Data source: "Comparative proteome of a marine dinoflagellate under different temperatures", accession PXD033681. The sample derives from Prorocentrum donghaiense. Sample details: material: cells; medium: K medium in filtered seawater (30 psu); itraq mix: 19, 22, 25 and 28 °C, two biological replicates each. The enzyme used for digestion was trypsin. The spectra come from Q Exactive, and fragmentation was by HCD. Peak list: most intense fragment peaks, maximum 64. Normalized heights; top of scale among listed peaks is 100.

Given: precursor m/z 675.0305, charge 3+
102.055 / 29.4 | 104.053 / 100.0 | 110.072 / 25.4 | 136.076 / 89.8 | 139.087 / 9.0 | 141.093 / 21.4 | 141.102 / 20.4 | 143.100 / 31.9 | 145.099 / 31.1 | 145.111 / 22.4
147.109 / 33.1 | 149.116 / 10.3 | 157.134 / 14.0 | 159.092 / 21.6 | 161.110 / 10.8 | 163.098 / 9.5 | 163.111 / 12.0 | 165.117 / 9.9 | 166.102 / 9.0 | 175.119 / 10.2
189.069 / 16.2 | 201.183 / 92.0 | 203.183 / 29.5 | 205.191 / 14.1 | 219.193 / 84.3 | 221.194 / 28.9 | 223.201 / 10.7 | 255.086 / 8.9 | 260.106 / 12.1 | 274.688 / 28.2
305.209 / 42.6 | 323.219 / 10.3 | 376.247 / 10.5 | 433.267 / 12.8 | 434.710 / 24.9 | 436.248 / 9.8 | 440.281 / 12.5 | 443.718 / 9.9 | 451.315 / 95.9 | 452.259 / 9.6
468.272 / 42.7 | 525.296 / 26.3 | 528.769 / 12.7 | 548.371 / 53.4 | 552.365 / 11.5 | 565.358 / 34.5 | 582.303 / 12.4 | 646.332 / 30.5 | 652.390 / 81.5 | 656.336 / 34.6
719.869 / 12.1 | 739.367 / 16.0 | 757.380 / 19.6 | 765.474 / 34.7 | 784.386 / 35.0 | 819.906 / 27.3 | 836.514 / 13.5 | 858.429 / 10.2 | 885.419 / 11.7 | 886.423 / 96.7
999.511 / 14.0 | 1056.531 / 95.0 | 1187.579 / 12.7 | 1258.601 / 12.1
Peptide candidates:
1. [+304.2054]-YGMTEIGMALSNK[+304.2054]	99%
Modifications: an iTRAQ 8-plex tag on the N-terminus and an iTRAQ 8-plex tag on K13
Formula: C74[13C]14H147N21[15N]2O26S2
Calculated mass: 2022.0739 Da
Share of listed intensity explained: 51%
Bonds covered: 12 of 12
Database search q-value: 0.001
Source protein: Uncharacterized protein (PCOR1329_LOCUS7362, A0ABN9Q6I6)
Position in protein: 31-43
Precursor neutral mass: 2022.070 Da
Peak assignments:
102.055 / 29.4 "Imm-E" | 104.053 / 100.0 "Imm-M" | 110.072 / 25.4 "unknown" | 136.076 / 89.8 "Imm-Y" | 139.087 / 9.0 "unknown" | 141.093 / 21.4 "unknown" | 141.102 / 20.4 "unknown" | 143.100 / 31.9 "unknown" | 145.099 / 31.1 "unknown" | 145.111 / 22.4 "unknown"
147.109 / 33.1 "unknown" | 149.116 / 10.3 "unknown" | 157.134 / 14.0 "unknown" | 159.092 / 21.6 "unknown" | 161.110 / 10.8 "unknown" | 163.098 / 9.5 "unknown" | 163.111 / 12.0 "unknown" | 165.117 / 9.9 "unknown" | 166.102 / 9.0 "unknown" | 175.119 / 10.2 "unknown"
189.069 / 16.2 "internal GM" | 201.183 / 92.0 "unknown" | 203.183 / 29.5 "unknown" | 205.191 / 14.1 "unknown" | 219.193 / 84.3 "unknown" | 221.194 / 28.9 "unknown" | 223.201 / 10.7 "unknown" | 255.086 / 8.9 "unknown" | 260.106 / 12.1 "internal GMA" | 274.688 / 28.2 "unknown"
305.209 / 42.6 "intact tag" | 323.219 / 10.3 "unknown" | 376.247 / 10.5 "unknown" | 433.267 / 12.8 "unknown" | 434.710 / 24.9 "unknown" | 436.248 / 9.8 "unknown" | 440.281 / 12.5 "a(1)" | 443.718 / 9.9 "unknown" | 451.315 / 95.9 "y(1)" | 452.259 / 9.6 "unknown"
468.272 / 42.7 "b(1)" | 525.296 / 26.3 "b(2)" | 528.769 / 12.7 "unknown" | 548.371 / 53.4 "unknown" | 552.365 / 11.5 "unknown" | 565.358 / 34.5 "y(2)" | 582.303 / 12.4 "unknown" | 646.332 / 30.5 "unknown" | 652.390 / 81.5 "y(3)" | 656.336 / 34.6 "b(3)"
719.869 / 12.1 "unknown" | 739.367 / 16.0 "b(4)-H2O" | 757.380 / 19.6 "b(4)" | 765.474 / 34.7 "y(4)" | 784.386 / 35.0 "unknown" | 819.906 / 27.3 "unknown" | 836.514 / 13.5 "y(5)" | 858.429 / 10.2 "a(5)" | 885.419 / 11.7 "unknown" | 886.423 / 96.7 "b(5)"
999.511 / 14.0 "b(6)" | 1056.531 / 95.0 "b(7)" | 1187.579 / 12.7 "b(8)" | 1258.601 / 12.1 "b(9)"